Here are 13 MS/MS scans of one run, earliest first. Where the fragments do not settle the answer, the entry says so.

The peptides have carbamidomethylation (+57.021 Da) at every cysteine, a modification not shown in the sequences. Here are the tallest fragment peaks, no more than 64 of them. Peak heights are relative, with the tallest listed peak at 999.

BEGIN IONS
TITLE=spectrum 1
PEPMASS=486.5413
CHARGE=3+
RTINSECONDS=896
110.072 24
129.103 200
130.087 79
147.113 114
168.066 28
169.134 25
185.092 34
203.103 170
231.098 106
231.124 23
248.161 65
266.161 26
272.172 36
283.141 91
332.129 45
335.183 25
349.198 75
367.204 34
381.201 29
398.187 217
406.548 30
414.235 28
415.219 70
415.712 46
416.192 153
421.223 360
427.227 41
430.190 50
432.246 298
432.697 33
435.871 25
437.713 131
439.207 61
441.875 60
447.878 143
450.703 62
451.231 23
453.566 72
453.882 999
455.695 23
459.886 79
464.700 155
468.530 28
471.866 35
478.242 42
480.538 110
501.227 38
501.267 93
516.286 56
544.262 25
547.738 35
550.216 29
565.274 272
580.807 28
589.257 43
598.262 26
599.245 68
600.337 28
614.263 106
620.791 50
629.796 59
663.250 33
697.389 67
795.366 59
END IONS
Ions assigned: 147.113: y1, 248.161: y2, 432.246: y4, 599.245: y5, 795.366: y7, 398.187: y7 2+, 550.216: y9 2+, 614.263: y10 2+, 231.098: b2, 663.250: b5, 332.129: b5 2+, 430.190: b7 2+, 129.103: y1-H2O, 130.087: y1-NH3, 414.235: y4-H2O, 415.219: y4-NH3, 501.267: y5-H3PO4, 600.337: y6-H3PO4, 697.389: y7-H3PO4, 349.198: y7-H3PO4 2+, 432.697: y8-H3PO4 2+, 501.227: y9-H3PO4 2+, 629.796: y11-H3PO4 2+, 478.242: b4-H2O, 565.274: b5-H3PO4, 283.141: b5-H3PO4 2+, 381.201: b7-H3PO4 2+, 464.700: b8-H3PO4 2+, 203.103: a2, 453.882: precursor-H3PO4 3+, 480.538: precursor-H2O 3+, 185.092: internal PS, 266.161: internal KH, 110.072: imm H
Candidates, best first:
- TEKHS[Phospho]PVS[Phospho]PSTK 99%
Formula: C55H94N16O26P2 | Bond coverage: 7 of 11 | From protein: Ankyrin-2 (ANK2, Q01484) | Order taken from the database: T1-E2, H4-S5, P6-V7, P9-S10

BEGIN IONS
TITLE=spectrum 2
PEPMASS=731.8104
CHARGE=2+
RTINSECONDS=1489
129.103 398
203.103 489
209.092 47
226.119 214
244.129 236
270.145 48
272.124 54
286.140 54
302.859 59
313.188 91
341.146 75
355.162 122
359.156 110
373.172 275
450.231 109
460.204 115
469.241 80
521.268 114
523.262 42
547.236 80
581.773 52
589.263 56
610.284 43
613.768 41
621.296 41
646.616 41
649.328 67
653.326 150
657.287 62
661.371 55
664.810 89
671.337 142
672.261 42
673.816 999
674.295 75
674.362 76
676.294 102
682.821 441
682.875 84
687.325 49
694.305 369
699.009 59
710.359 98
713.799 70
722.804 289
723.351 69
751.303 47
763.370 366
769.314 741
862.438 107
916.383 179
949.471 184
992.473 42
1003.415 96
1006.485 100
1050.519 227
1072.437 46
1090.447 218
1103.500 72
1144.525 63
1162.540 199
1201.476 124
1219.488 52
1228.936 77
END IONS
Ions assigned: 203.103: y2, 672.261: y6, 769.314: y7, 916.383: y8, 1003.415: y9, 1090.447: y10, 1219.488: y11, 674.295: y12 2+, 244.129: b2, 373.172: b3, 460.204: b4, 547.236: b5, 694.305: b6, 1006.485: b9, 272.124: y3-H3PO4, 359.156: y4-H3PO4, 671.337: y7-H3PO4, 751.303: y7-H2O, 992.473: y10-H3PO4, 1072.437: y10-H2O, 1201.476: y11-H2O, 226.119: b2-H2O, 355.162: b3-H2O, 676.294: b6-H2O, 1162.540: b11-H3PO4, 581.773: b11-H3PO4 2+, 682.821: precursor-H3PO4 2+, 722.804: precursor-H2O 2+, 313.188: internal PSK
Candidates, best first:
- DKESSFPSKSS[Phospho]PS 65%
- DKESSFPSKS[Phospho]SPS 35%
Localization is not certain.
From protein: Sodium-driven chloride bicarbonate exchanger (SLC4A10, Q6U841)

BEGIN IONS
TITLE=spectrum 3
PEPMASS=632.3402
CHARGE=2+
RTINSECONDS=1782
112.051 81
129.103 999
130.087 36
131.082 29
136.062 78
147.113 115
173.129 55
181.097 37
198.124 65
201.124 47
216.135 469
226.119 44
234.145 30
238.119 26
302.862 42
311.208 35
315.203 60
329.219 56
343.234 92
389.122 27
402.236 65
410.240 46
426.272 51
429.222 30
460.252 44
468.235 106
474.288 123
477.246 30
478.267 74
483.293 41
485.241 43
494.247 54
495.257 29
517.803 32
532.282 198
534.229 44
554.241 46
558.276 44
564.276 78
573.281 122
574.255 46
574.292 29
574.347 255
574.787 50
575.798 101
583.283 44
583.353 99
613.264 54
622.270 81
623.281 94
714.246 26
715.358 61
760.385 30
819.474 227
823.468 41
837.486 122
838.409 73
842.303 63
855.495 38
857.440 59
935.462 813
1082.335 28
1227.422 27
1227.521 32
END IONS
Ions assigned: 147.113: y1, 343.234: y3, 838.409: y8, 935.462: y9, 468.235: y9 2+, 532.282: y10 2+, 575.798: y11 2+, 201.124: b2, 329.219: b3, 426.272: b4, 483.293: b5, 129.103: y1-H2O, 130.087: y1-NH3, 837.486: y9-H3PO4, 311.208: b3-H2O, 823.468: b9-H3PO4, 173.129: a2, 583.353: precursor-H3PO4 2+, 226.119: internal PGA
Candidates, best first:
- ISKPGAVST[Phospho]PVK 55%
- ISKPGAVS[Phospho]TPVK 40%
Localization is not certain.
From protein: Tight junction protein 1 (TJP1, Q07157)

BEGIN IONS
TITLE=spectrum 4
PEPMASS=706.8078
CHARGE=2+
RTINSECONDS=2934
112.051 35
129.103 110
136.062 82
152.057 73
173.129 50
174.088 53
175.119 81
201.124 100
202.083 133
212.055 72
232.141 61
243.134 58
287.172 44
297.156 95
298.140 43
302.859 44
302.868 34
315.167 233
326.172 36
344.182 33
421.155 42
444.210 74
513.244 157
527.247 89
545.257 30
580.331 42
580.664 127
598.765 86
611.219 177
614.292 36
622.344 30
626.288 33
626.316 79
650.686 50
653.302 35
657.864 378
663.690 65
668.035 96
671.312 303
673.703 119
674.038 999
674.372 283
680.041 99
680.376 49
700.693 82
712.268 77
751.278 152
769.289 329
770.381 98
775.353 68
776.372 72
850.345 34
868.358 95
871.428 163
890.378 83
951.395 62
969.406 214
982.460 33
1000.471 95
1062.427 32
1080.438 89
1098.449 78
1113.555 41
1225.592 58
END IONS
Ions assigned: 175.119: y1, 232.141: y2, 611.219: y5, 712.268: y6, 769.289: y7, 868.358: y8, 969.406: y9, 1098.449: y10, 202.083: b2, 315.167: b3, 444.210: b4, 545.257: b5, 513.244: y5-H3PO4, 614.292: y6-H3PO4, 671.312: y7-H3PO4, 751.278: y7-H2O, 770.381: y8-H3PO4, 850.345: y8-H2O, 871.428: y9-H3PO4, 951.395: y9-H2O, 1000.471: y10-H3PO4, 1080.438: y10-H2O, 1113.555: y11-H3PO4, 297.156: b3-H2O, 298.140: b3-NH3, 527.247: b5-H2O, 626.316: b6-H2O, 174.088: a2, 287.172: a3, 173.129: internal SL-CO, 201.124: internal SL, 243.134: internal LE, 326.172: internal LET-H2O, 344.182: internal LET
Candidates, best first:
- NSLETVGTPDS[Phospho]GR 99%
Formula: C53H90N17O26P | Bond coverage: 9 of 12 | From protein: Synaptotagmin-7 (SYT7, O43581) | Order taken from the database: N1-S2, P9-S11

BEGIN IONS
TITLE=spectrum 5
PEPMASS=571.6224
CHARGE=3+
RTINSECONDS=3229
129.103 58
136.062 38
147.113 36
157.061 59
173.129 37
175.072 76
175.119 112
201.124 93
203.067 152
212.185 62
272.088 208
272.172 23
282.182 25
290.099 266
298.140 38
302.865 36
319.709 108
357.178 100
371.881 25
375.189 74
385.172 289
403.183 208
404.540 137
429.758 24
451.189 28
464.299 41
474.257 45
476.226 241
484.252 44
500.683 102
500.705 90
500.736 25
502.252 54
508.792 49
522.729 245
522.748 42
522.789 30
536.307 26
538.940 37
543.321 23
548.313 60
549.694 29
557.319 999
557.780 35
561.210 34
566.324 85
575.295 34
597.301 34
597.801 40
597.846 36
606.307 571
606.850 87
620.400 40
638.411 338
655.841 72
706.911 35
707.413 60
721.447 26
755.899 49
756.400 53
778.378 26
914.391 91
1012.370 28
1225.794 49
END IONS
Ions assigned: 175.119: y1, 638.411: y5, 319.709: y5 2+, 557.780: y9 2+, 606.307: y10 2+, 655.841: y11 2+, 755.899: y13 2+, 203.067: b2, 290.099: b3, 403.183: b4, 502.252: b5, 721.447: y6-H3PO4, 429.758: y7-H3PO4 2+, 508.792: y9-H3PO4 2+, 557.319: y10-H3PO4 2+, 597.301: y10-H2O 2+, 606.850: y11-H3PO4 2+, 706.911: y13-H3PO4 2+, 272.088: b3-H2O, 385.172: b4-H2O, 175.072: a2, 375.189: a4, 474.257: a5, 173.129: internal SL-CO, 201.124: internal SL, 464.299: internal PPIR, 597.801: y10-H2O 2+ isotope, 707.413: y13-H3PO4 2+ isotope, 756.400: y13 2+ isotope
Candidates, best first:
- SDSLVPGTHT[Phospho]PPIRR 98%
Formula: C70H118N23O25P | Bond coverage: 7 of 14 | From protein: Phosphatase and actin regulator 1 (PHACTR1, Q9C0D0) | Order taken from the database: S1-D2, G7-T10, P11-R14

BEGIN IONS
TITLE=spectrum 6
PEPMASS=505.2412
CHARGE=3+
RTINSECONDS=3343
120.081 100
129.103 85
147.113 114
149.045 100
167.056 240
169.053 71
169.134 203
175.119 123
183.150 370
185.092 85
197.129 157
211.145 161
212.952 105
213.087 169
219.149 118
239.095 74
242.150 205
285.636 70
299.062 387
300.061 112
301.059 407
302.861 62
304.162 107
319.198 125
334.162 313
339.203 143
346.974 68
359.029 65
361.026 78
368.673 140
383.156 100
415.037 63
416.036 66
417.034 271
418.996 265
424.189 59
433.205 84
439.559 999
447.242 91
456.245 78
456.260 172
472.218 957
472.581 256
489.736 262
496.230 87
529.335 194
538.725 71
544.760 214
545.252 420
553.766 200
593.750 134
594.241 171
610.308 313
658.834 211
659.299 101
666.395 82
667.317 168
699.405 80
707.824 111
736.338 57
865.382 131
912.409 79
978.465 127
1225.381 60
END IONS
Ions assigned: 175.119: y1, 304.162: y2, 433.205: y3, 285.636: y4 2+, 667.317: y5, 334.162: y5 2+, 538.725: y8 2+, 659.299: y10 2+, 707.824: y11 2+, 472.218: y11 3+, 197.129: b2, 736.338: y6-H3PO4, 368.673: y6-H3PO4 2+, 865.382: y7-H3PO4, 978.465: y8-H3PO4, 489.736: y8-H3PO4 2+, 553.766: y9-H3PO4 2+, 593.750: y9-H2O 2+, 594.241: y9-NH3 2+, 610.308: y10-H3PO4 2+, 658.834: y11-H3PO4 2+, 169.134: a2, 472.581: precursor-H3PO4 3+, 339.203: internal PLQ
Candidates, best first:
- VPLQLES[Phospho]PHEER 99%
Formula: C62H101N18O24P | Bond coverage: 8 of 11 | From protein: Diacylglycerol kinase eta (DGKH, Q86XP1) | Order taken from the database: L3-Q4, L5-S7

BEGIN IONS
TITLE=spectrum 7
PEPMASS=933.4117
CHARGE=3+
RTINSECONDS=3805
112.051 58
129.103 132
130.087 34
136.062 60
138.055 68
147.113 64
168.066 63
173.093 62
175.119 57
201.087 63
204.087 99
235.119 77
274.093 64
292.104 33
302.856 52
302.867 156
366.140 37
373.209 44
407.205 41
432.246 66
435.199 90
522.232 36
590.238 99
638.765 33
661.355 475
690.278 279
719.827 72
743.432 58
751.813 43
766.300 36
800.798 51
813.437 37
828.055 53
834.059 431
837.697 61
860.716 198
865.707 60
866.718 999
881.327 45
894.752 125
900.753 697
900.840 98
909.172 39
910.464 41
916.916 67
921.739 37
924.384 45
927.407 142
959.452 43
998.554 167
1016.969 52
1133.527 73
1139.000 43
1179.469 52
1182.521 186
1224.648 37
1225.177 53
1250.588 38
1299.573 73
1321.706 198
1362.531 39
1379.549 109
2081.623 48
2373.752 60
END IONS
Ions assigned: 147.113: y1, 432.246: y4, 743.432: y7, 998.554: y10, 1224.648: y12, 1321.706: y13, 661.355: y13 2+, 959.452: y18 2+, 1016.969: y19 2+, 1139.000: y21 2+, 1182.521: y22 2+, 1299.573: y24 2+, 866.718: y24 3+, 201.087: b2, 435.199: b4, 522.232: b5, 766.300: b7, 881.327: b8, 900.840: b16 2+, 129.103: y1-H2O, 130.087: y1-NH3, 813.437: y8-NH3, 910.464: y18-H3PO4 2+, 1133.527: y22-H3PO4 2+, 1250.588: y24-H3PO4 2+, 1379.549: b13-H3PO4, 690.278: b13-H3PO4 2+, 173.093: a2, 407.205: a4, 900.753: precursor-H3PO4 3+, 927.407: precursor-H2O 3+, 235.119: internal PH
Candidates, best first:
- AEPHSEDDSRDAS[Phospho]PPEPASPTIGLDK 85%
- AEPHSEDDS[Phospho]RDASPPEPASPTIGLDK 5%
Localization is not certain.
Formula: C113H177N32O49P | Bond coverage: 11 of 25 | From protein: Sterile alpha motif domain-containing protein 14 (SAMD14, Q8IZD0) | Order taken from the database: A1-E2, P3-H4, E6-D7, S9-S13, P15-E16, P17-S19, P20-I22, G23-D25

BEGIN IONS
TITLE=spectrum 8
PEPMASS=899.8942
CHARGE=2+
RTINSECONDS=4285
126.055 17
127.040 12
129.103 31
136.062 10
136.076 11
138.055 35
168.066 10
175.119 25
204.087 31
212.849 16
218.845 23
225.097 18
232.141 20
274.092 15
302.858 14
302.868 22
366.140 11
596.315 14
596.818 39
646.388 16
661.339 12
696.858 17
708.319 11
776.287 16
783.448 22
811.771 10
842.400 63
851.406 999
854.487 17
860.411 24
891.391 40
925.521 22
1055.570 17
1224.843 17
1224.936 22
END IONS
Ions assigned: 175.119: y1, 232.141: y2, 646.388: y6, 783.448: y7, 854.487: y8, 925.521: y9, 596.315: y11 2+, 776.287: b7-H3PO4
Candidates, best first:
- [Gln->pyro-Glu]-QES[Phospho]AEHEAAHSLTLGR 90%
Formula: C71H112N23O30P | Bond coverage: 7 of 15 | From protein: Spectrin beta chain, non-erythrocytic 4 (SPTBN4, Q9H254) | Order taken from the database: Q1-E5, H6-E7, S11-L14

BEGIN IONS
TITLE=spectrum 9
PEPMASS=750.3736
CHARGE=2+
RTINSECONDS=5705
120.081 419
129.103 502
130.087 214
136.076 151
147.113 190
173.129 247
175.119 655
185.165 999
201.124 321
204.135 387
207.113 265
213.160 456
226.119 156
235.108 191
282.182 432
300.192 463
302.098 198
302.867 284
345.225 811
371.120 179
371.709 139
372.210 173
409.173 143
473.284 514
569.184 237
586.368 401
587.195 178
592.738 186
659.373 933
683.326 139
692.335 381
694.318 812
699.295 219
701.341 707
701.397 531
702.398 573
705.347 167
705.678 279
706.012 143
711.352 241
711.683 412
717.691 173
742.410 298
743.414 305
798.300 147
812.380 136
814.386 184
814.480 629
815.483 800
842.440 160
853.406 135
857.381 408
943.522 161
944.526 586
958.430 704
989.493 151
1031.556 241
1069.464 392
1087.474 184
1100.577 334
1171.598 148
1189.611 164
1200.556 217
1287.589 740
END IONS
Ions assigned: 147.113: y1, 694.318: y6, 857.381: y7, 958.430: y8, 1087.474: y9, 1200.556: y10, 1287.589: y11, 213.160: b2, 300.192: b3, 129.103: y1-H2O, 130.087: y1-NH3, 989.493: y9-H3PO4, 1069.464: y9-H2O, 1189.611: y11-H3PO4, 282.182: b3-H2O, 185.165: a2, 136.076: imm Y
Candidates, best first:
- VLSLETYPVSS[Phospho]PK 70%
- VLSLETYPVS[Phospho]SPK 25%
Localization is not certain.
From protein: Polyamine-transporting ATPase 13A3 (ATP13A3, Q9H7F0)

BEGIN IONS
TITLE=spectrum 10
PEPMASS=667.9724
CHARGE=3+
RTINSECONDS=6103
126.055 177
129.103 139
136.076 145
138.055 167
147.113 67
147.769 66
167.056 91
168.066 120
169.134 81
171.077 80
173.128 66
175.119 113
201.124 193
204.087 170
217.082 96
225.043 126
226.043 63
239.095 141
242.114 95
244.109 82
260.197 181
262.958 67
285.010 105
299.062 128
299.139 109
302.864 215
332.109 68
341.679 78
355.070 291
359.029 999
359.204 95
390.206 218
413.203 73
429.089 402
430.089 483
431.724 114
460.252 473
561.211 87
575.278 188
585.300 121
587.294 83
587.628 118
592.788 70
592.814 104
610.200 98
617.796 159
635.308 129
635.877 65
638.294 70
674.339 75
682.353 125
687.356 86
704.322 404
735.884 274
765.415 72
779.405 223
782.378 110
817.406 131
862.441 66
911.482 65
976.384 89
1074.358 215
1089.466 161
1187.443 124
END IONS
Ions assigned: 175.119: y1, 359.204: y3, 585.300: y5, 682.353: y6, 341.679: y6 2+, 779.405: y7, 390.206: y7 2+, 1089.466: y9, 242.114: b3, 862.441: y8-H3PO4, 431.724: y8-H3PO4 2+, 617.796: y11-H3PO4 2+, 674.339: y12-H3PO4 2+, 782.378: y14-H3PO4 2+, 635.308: precursor-H3PO4 3+
Candidates, best first:
- GSPVSEIGWET[Phospho]PPPESPR 99%
Formula: C85H129N22O32P | Bond coverage: 7 of 17 | From protein: Beta-1-syntrophin (SNTB1, Q13884) | Order taken from the database: G1-P3, V4-W9, E10-T11, P14-E15, S16-P17

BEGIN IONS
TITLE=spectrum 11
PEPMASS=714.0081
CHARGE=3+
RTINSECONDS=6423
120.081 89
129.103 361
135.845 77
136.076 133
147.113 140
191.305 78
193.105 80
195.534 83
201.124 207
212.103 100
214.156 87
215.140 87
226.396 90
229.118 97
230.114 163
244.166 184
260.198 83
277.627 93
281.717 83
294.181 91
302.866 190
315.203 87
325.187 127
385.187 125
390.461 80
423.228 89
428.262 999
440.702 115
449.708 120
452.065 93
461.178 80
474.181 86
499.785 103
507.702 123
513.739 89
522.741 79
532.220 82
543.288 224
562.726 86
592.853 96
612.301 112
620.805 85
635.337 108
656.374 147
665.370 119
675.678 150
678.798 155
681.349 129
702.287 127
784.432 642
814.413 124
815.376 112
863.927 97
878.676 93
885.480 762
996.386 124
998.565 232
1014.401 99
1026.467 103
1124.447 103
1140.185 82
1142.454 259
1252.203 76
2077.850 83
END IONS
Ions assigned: 428.262: y4, 543.288: y5, 656.374: y6, 784.432: y8, 885.480: y9, 998.565: y10, 499.785: y10 2+, 532.220: b5, 1014.401: b9, 507.702: b9 2+, 1142.454: b10, 678.798: b12 2+, 702.287: b7-H3PO4, 815.376: b8-H3PO4, 996.386: b9-H2O, 1124.447: b10-H2O, 522.741: b10-H3PO4 2+, 562.726: b10-H2O 2+, 681.349: precursor-H3PO4 3+, 201.124: internal LD-CO, 212.103: internal TQ-H2O, 215.140: internal TL, 229.118: internal LD, 230.114: internal TQ
Candidates, best first:
- KACGDS[Phospho]TLTQITAGLDPVGR 65%
- KACGDST[Phospho]LTQITAGLDPVGR 30%
Localization is not certain.
From protein: Guanine nucleotide-binding protein G(I)/G(S)/G(T) subunit beta-2 (GNB2, P62879)

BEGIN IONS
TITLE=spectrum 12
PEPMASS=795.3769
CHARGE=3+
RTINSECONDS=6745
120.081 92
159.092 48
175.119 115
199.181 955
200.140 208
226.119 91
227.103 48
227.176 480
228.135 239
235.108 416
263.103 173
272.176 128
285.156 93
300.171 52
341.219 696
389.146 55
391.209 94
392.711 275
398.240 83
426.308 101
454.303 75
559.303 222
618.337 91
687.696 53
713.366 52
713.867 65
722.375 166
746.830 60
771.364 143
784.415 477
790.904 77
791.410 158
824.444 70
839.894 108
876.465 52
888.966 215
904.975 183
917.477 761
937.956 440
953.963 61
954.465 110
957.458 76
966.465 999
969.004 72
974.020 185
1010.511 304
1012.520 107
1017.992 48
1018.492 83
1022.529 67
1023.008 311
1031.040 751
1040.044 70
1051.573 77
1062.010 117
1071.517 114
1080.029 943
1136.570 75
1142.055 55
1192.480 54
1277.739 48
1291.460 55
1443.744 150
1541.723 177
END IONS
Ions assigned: 953.963: y19 2+, 1017.992: y21 2+, 263.103: b2, 713.366: y14-H3PO4 2+, 791.410: y16-H3PO4 2+, 876.465: y18-H3PO4 2+, 904.975: y19-H3PO4 2+, 969.004: y21-H3PO4 2+, 1012.520: y22-H3PO4 2+, 389.146: b4-H2O, 235.108: a2, 120.081: imm F, 713.867: y14-H3PO4 2+ isotope, 954.465: y19 2+ isotope, 1018.492: y21 2+ isotope
Candidates, best first:
- DFSGAGGIGVFSESSSVAS[Phospho]KLSSK 25%
- DFSGAGGIGVFSESSSVASKLSS[Phospho]K 20%
- DFSGAGGIGVFSESSSVASKLS[Phospho]SK 15%
- DFSGAGGIGVFSESSS[Phospho]VASKLSSK 10%
Localization is not certain.

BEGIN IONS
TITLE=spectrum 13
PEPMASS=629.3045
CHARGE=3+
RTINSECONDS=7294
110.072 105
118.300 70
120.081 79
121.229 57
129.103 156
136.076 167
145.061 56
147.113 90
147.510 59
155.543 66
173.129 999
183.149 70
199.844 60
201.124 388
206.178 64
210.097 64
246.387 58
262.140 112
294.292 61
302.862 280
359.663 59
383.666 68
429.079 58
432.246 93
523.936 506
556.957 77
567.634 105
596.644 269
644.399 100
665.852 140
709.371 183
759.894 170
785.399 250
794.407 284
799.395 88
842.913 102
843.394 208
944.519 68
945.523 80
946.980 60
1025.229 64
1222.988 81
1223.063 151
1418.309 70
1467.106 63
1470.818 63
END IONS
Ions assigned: 147.113: y1, 262.140: y2, 432.246: y4, 644.399: y6, 944.519: y8, 665.852: y12 2+, 709.371: y13 2+, 759.894: y14 2+, 843.394: y15 2+, 201.124: b2, 129.103: y1-H2O, 794.407: y15-H3PO4 2+, 173.129: a2, 596.644: precursor-H3PO4 3+, 145.061: internal SG, 110.072: imm H, 136.076: imm Y, 945.523: y8 isotope
Candidates, best first:
- SLS[Phospho]TSGESLYHVLGLDK 95%
Formula: C79H129N20O31P | Bond coverage: 9 of 16 | From protein: DnaJ homolog subfamily C member 5 (DNAJC5, Q9H3Z4) | Order taken from the database: S1-L2, G6-L9, Y10-H11, V12-L13, G14-L15

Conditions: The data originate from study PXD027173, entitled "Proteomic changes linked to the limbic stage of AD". The sample derives from Homo sapiens. Sample conditions: material: brain tissue, entorhinal cortex; clinical group: Alzheimer's disease (Braak stage III-IV); extract: Fe(III)-IMAC phosphopeptide enrichment. Digested with trypsin. For these measurements the instrument was Q Exactive HF and fragmentation was done by HCD.